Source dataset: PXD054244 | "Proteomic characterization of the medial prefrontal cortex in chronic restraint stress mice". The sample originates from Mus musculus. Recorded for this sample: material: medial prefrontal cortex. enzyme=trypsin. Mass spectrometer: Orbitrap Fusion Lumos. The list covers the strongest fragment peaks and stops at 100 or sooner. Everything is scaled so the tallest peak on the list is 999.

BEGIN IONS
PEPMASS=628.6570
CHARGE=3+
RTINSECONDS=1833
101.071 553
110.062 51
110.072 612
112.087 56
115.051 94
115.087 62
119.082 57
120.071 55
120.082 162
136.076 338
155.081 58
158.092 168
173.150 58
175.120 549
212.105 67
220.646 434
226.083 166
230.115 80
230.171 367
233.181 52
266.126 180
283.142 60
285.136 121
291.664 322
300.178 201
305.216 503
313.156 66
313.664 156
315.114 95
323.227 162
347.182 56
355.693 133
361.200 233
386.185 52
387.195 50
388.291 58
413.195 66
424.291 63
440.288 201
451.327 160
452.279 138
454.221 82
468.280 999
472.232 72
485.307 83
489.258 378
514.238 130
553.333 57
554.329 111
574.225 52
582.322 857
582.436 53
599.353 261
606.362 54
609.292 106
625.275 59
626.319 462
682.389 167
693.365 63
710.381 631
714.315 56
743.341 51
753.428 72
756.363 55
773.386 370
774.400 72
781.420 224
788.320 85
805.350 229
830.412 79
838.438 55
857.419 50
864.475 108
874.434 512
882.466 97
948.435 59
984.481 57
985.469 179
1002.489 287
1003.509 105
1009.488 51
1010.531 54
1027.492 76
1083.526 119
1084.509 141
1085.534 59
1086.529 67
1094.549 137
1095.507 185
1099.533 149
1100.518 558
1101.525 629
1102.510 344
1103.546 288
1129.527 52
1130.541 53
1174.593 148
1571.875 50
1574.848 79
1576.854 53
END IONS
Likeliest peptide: (+304.21)-YNQATQTFHQWR
Match confidence: 0.99
Modified residues: a TMTpro tag on the N-terminus
Elemental formula: C79[13C]7H123N23[15N]2O23
Mass error: +4.9 ppm
Bonds covered: 11 of 11
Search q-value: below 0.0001
Precursor neutral mass: 1882.949 Da
Residues the ladder does not order: none
Explained peaks: 101.071 is immonium Q | 110.072 is immonium H | 112.087 is immonium R-NH3 | 120.082 is immonium F | 136.076 is immonium Y | 158.092 is y1-NH3+ | 175.120 is y1+ | 212.105 is internal-TQ-H2O | 230.115 is internal-TQ | 266.126 is internal-HQ | 285.136 is internal-FH | 305.216 is tag ion | 313.664 is y4++ | 361.200 is y2+ | 386.185 is internal-TFH | 387.195 is y5++ | 413.195 is internal-FHQ | 440.288 is a1+ | 468.280 is b1+ | 472.232 is y3-NH3+ | 489.258 is y3+ | 554.329 is a2+ | 582.322 is b2+ | 609.292 is y4-NH3+ | 626.319 is y4+ | 682.389 is a3+ | 710.381 is b3+ | 753.428 is a4+ | 756.363 is y5-NH3+ | 773.386 is y5+ | 781.420 is b4+ | 857.419 is y6-NH3+ | 874.434 is y6+ | 882.466 is b5+ | 984.481 is y7-H2O+ | 985.469 is y7-NH3+ | 1002.489 is y7+ | 1010.531 is b6+ | 1085.534 is y8-H2O+ | 1086.529 is y8-H2O+ isotope | 1094.549 is b7-NH3+ | 1103.546 is y8+ | 1174.593 is y9+